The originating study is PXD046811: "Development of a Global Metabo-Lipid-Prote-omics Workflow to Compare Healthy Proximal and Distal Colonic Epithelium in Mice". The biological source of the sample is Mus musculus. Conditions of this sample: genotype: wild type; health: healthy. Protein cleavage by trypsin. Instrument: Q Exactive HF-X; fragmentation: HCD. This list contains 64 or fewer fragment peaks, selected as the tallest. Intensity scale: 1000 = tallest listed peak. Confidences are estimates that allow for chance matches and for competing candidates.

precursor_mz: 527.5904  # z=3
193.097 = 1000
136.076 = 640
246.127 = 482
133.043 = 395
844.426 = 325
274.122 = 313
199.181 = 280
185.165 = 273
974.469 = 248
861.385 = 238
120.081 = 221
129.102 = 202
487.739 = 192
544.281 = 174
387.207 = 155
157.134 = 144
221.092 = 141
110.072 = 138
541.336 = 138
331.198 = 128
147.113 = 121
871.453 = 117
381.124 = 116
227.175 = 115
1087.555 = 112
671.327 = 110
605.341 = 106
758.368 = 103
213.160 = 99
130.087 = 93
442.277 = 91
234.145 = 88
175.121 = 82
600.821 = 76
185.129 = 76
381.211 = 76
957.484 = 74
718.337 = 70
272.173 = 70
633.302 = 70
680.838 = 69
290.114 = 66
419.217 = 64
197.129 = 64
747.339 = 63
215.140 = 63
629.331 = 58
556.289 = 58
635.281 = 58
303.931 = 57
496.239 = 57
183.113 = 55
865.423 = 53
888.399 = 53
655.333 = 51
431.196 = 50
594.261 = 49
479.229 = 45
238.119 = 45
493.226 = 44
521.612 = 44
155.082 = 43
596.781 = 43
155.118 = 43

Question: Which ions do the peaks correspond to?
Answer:
  147.113 y1
  234.145 y2
  381.211 y3
  496.239 y4
  633.302 y5
  747.339 y6
  861.385 y7
  431.196 y7++
  974.469 y8
  487.739 y8++
  1087.555 y9
  544.281 y9++
  600.821 y10++
  680.838 y11++
  221.092 b2
  381.124 b3
  129.102 y1-H2O
  130.087 y1-NH3
  479.229 y8-NH3++
  193.097 a2
  199.181 LI-CO internal
  227.175 LI internal
  246.127 C(+57.02)L-CO internal
  274.122 C(+57.02)L internal
  387.207 C(+57.02)LI internal
  110.072 immonium H
  120.081 immonium F
  133.043 immonium C(cam)
  136.076 immonium Y

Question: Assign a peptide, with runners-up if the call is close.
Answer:
1) GYC(+57.02)LIINNHDFSK (99%)

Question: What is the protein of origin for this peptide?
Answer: Caspase-8 (Casp8, O89110), residues 236 to 248.

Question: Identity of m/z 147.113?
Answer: Assignment for m/z 147.113: y1, i.e. the last residue (K), charge 1+.

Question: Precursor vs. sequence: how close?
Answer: Taking 527.5890 as the calculated m/z, the error equals +2.6 ppm.